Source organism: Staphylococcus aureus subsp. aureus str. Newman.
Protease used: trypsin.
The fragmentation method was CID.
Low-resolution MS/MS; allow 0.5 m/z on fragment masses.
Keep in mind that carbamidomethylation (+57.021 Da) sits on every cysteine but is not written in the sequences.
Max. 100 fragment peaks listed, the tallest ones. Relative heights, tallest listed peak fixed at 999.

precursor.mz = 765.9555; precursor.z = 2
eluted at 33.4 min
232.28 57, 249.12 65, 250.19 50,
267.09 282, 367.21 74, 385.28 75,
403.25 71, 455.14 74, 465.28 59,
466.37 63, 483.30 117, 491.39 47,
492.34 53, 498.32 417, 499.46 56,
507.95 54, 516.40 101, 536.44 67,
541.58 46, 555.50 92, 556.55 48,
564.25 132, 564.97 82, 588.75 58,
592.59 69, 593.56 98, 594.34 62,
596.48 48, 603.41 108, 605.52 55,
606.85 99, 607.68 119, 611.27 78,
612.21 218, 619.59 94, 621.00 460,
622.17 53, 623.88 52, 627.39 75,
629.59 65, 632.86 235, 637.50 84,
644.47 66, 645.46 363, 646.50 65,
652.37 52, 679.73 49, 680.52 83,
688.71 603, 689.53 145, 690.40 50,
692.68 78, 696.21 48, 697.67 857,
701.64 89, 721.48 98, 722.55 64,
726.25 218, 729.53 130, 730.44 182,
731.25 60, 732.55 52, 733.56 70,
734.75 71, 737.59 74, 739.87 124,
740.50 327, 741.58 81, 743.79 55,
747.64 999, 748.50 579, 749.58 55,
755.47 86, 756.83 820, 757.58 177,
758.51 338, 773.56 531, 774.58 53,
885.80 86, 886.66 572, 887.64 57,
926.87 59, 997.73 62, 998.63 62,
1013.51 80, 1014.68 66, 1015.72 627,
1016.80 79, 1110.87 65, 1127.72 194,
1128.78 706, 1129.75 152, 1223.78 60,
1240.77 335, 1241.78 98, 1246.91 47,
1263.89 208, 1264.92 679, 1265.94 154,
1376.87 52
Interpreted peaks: 605.52 is y5, 773.56 is y7, 886.66 is y8, 1015.72 is y9, 1128.78 is y10, 564.97 is y10++, 1264.92 is y11, 697.67 is y12++, 267.09 is b2, 403.25 is b3, 516.40 is b4, 645.46 is b5, 758.51 is b6, 1013.51 is b9, 1127.72 is b10, 1240.77 is b11, 621.00 is b11++, 755.47 is y7-H2O, 997.73 is y9-H2O, 1246.91 is y11-H2O, 249.12 is b2-H2O, 385.28 is b3-H2O, 627.39 is b5-H2O, 740.50 is b6-H2O, 1223.78 is b11-NH3, 756.83 is precursor-H2O++, 646.50 is b5 M+1, 741.58 is b6-H2O M+1, 774.58 is y7 M+1, 887.64 is y8 M+1, 1016.80 is y9 M+1, 1129.75 is y10 M+1, 1241.78 is b11 M+1, 1265.94 is y11 M+1
Best candidate: HEK[Label:13C(6)15N(2)]LELPASNIK[Label:13C(6)15N(2)]K[Label:13C(6)15N(2)]
Chance of being right: 99%
Modifications: a heavy SILAC label on K3, a heavy SILAC label on K12 and a heavy SILAC label on K13 | Formula: C49[13C]18H115N13[15N]6O20 | Theoretical neutral mass: 1529.8992 Da | Precursor error: -1.8 ppm | Bonds covered: 10 of 12 | Taxon: Staphylococcus aureus | Residues the ladder does not order: P7-A8